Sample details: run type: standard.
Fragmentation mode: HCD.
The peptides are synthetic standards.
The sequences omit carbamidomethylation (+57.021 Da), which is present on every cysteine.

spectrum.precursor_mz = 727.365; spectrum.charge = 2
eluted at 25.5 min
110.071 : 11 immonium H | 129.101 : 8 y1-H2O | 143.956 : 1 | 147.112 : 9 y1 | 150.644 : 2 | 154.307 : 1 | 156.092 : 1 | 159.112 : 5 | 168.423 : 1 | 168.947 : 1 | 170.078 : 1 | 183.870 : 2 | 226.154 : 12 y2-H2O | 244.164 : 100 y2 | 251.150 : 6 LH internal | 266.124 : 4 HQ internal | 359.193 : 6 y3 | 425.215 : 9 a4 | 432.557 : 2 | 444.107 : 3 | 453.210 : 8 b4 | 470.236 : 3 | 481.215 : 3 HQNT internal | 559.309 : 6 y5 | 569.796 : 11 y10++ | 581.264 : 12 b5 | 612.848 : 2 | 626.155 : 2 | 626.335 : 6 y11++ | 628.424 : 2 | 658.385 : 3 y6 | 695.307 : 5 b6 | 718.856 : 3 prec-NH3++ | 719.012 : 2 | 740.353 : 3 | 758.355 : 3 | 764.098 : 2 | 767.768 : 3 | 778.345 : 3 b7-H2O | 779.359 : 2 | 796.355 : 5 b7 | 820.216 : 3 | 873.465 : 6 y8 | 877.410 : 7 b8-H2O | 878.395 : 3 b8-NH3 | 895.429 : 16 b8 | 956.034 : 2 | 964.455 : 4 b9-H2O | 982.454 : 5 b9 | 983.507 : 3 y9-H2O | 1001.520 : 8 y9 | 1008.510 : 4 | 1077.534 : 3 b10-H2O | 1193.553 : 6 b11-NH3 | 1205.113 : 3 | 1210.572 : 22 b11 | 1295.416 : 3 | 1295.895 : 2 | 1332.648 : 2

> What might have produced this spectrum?
SDLHQNTVSIDPK
Match confidence: 99%

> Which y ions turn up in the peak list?
y1, y2, y3, y5, y6, y8, y9, y10 and y11.